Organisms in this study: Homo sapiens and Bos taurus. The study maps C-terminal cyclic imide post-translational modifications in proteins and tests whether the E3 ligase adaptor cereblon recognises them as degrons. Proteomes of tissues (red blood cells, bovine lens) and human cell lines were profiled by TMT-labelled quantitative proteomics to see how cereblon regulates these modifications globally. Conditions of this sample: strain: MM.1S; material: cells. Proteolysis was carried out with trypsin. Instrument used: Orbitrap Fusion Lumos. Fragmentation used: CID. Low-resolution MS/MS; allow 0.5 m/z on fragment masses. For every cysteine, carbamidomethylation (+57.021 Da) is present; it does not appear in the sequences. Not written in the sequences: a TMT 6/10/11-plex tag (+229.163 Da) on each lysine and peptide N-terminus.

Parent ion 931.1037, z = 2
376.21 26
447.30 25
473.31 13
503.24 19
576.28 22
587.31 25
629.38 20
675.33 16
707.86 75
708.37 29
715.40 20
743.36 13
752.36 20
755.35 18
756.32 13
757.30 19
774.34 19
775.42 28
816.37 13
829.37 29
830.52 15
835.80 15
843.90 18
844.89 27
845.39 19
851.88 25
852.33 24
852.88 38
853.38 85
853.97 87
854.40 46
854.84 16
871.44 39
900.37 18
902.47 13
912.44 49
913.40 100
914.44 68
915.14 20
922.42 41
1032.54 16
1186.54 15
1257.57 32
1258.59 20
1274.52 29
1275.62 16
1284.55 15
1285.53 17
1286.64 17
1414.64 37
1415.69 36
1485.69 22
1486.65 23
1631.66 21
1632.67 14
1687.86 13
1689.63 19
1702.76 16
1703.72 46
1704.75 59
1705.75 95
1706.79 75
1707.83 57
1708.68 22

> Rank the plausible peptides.
KQNKVEAK
Confidence in the match: 0.99
Runners-up: none found

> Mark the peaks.
y1 (376.21); y2 (447.30); y3 (576.28); b1 (587.31); y4 (675.33); b6 2+ (707.86); b2 (715.40); b7 2+ (743.36); b3 (829.37); b3 13C (830.52); precursor-H2O 2+ (922.42); y5 (1032.54); b4 (1186.54); y7 (1274.52); y7 13C (1275.62); b5 (1285.53); b5 13C (1286.64); b6 (1414.64); b6 13C (1415.69); b7 (1485.69); b7 13C (1486.65)

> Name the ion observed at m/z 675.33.
m/z 675.33, ion y4, the last 4 residues (VEAK), charge 1+.

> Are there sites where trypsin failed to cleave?
Uncut after K1 and K4; total 2.

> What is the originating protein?
Lupus La protein (SSB, P05455, Homo sapiens), residues 197 to 204.

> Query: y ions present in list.
y1, y2, y3, y4, y5 and y7.